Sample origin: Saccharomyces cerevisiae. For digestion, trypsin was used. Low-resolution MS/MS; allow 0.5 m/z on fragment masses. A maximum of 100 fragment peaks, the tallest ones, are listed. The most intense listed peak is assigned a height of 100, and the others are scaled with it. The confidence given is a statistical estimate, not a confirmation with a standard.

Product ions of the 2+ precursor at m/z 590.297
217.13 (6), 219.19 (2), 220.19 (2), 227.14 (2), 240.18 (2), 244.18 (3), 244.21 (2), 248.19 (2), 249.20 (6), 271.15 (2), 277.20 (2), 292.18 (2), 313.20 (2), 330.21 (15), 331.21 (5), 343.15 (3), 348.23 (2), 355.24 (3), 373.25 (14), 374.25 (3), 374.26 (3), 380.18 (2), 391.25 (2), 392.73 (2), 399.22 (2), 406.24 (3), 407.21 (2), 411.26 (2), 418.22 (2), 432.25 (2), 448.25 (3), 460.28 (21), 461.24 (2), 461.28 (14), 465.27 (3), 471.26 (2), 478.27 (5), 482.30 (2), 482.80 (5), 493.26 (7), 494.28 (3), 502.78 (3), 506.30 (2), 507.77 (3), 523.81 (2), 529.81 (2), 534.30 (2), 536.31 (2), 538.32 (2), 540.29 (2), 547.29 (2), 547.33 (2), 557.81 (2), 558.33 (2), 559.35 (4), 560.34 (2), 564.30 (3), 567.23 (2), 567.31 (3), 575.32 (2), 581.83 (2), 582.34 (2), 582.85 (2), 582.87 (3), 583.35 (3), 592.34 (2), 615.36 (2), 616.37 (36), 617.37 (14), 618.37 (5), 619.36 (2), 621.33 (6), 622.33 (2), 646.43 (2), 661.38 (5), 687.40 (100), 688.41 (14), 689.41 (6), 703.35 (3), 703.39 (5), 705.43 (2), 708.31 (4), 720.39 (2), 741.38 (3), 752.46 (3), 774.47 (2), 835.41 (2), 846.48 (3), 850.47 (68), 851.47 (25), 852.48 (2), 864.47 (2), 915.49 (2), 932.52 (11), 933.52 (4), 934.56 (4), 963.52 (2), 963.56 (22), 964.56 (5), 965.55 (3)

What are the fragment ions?
373.25,y3 +PEK
460.28,y4 +S
559.35,y5 +V
616.37,y6 +G
687.40,y7 +A
850.47,y8 +Y
963.56,y9 +L
217.13,b2 +SE
330.21,b3 +L
493.26,b4 +Y
564.30,b5 +A
621.33,b6 +G
720.39,b7 +V
355.24,y3-H2O
465.27,a4
374.25,y3 13C
461.24,y4 13C
560.34,y5 13C
617.37,y6 13C
622.33,b6 13C
688.41,y7 13C
851.47,y8 13C
964.56,y9 13C

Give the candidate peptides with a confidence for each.
SELYAGVSPEK
Confidence: confident, 99%

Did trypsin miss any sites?
None present.

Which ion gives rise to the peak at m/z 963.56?
The ion y9 gives the peak at m/z 963.56; it corresponds to the last 9 residues (LYAGVSPEK), charge 1+.